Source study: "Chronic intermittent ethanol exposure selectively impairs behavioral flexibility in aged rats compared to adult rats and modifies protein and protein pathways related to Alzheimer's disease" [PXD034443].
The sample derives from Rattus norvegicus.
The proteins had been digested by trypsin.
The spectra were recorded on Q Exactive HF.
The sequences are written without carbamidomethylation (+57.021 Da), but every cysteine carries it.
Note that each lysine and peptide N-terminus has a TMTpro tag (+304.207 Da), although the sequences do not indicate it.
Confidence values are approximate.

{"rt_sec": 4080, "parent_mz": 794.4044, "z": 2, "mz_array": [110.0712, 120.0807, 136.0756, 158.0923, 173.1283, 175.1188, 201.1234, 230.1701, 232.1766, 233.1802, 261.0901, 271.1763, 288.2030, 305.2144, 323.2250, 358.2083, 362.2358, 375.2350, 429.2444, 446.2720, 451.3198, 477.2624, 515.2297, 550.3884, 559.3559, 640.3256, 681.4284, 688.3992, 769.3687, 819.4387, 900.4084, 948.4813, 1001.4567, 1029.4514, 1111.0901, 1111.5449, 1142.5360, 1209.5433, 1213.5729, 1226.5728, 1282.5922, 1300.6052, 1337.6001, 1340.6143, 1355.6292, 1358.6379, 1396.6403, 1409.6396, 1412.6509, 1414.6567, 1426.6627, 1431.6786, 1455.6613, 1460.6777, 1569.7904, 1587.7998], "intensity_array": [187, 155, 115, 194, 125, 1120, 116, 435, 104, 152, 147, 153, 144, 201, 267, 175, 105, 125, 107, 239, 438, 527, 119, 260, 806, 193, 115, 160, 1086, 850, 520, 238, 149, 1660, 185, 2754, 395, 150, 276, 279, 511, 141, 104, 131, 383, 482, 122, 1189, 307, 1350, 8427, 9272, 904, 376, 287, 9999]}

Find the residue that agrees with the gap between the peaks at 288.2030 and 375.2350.
Between the peaks lies a gap of 87.0320, matching serine (S), for which the residue mass is 87.0320.

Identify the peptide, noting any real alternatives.
GDYEMEIASLR - 0.99

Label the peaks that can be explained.
  136.0756 imm(Y)
  158.0923 y1-NH3
  175.1188 y1
  271.1763 y2-NH3
  288.2030 y2
  305.2144 cleaved tag
  358.2083 y3-NH3
  362.2358 b1
  375.2350 y3
  429.2444 y4-NH3
  446.2720 y4
  477.2624 b2
  559.3559 y5
  640.3256 b3
  688.3992 y6
  769.3687 b4
  819.4387 y7
  900.4084 b5
  948.4813 y8
  1001.4567 a6
  1029.4514 b6
  1111.5449 y9
  1142.5360 b7
  1209.5433 y10-NH3
  1213.5729 b8
  1226.5728 y10
  1282.5922 b9-H2O
  1300.6052 b9
  1587.7998 precursor

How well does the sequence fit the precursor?
m/z (calc) = 794.4040; error = +0.5 ppm.

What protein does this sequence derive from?
Coiled-coil domain containing 136 (Ccdc136, D4AAR7), residues 302 to 312.